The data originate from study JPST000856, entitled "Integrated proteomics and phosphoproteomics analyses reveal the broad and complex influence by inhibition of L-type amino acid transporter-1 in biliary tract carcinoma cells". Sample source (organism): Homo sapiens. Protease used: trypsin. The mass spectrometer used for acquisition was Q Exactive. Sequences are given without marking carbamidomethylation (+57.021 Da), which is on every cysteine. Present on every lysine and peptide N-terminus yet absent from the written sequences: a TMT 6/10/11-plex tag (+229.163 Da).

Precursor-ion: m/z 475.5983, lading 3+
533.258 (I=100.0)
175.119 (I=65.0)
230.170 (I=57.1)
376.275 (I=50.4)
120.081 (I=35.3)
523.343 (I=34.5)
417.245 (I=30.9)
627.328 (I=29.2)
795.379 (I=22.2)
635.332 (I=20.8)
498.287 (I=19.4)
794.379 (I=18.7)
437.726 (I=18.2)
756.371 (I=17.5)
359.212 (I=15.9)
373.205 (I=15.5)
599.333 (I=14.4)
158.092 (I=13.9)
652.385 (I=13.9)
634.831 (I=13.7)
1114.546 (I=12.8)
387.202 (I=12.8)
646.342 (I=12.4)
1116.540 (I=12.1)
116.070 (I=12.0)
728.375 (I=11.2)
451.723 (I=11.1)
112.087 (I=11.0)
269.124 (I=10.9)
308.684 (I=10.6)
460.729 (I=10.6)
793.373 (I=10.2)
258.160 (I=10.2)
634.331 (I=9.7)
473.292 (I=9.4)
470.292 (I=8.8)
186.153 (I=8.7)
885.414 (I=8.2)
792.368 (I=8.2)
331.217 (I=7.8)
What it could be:
  EREEEFK | 99%
PTMs: only the fixed ones
Theoretical neutral mass: 1423.7713 Da
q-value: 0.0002
Source protein: Bcl-2-associated transcription factor 1 (BCLAF1, Q9NYF8)
Residues: 772-778
Taxon: Homo sapiens
Fragment annotation:
imm R-NH3 112.09
imm F 120.08
tag ion 230.17
b2 2+ 258.16
a1 331.22
b1 359.21
y1 376.28
b4 2+ 387.20
b5 2+ 451.72
b2-NH3 498.29
y2 523.34
b3-NH3 627.33
y3 652.39
b4-NH3 756.37
b5-NH3 885.41